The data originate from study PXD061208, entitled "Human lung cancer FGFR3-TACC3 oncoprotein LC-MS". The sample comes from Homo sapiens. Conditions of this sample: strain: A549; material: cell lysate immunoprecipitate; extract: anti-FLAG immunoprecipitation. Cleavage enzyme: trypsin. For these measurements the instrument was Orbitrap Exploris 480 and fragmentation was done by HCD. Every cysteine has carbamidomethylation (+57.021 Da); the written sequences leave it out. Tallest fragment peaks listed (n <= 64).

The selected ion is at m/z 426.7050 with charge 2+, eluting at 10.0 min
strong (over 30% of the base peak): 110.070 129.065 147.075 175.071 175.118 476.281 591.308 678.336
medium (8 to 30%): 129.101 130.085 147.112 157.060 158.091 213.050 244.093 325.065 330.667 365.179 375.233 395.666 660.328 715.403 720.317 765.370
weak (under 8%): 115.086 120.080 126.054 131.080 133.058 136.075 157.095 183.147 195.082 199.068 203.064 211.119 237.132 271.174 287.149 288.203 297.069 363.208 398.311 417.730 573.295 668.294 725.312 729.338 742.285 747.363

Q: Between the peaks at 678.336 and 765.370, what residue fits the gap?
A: The separation is 87.034, consistent with serine (S) at residue mass 87.032.

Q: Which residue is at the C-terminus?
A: Arginine (R).

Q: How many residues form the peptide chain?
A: The peptide has 8 residues.

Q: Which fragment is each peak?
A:
175.118 y1
288.203 y2
375.233 y3
476.281 y4
591.308 y5
678.336 y6
765.370 y7
175.071 b2
158.091 y1-NH3
271.174 y2-NH3
573.295 y5-H2O
287.149 y5-H2O²⁺
660.328 y6-H2O
330.667 y6-H2O²⁺
747.363 y7-H2O
157.060 b2-H2O
244.093 b3-H2O
147.075 a2
203.064 internal SD

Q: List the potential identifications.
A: SSSDTSIR, confident, 99%

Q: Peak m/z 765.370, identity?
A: The m/z 765.370 peak is y7, meaning the last 7 residues (SSDTSIR), charge 1+.

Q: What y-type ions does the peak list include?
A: y1, y2, y3, y4, y5, y6 and y7.

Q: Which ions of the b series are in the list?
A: b2.

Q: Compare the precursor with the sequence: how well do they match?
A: Theoretical m/z 426.7065; mass error -3.5 ppm.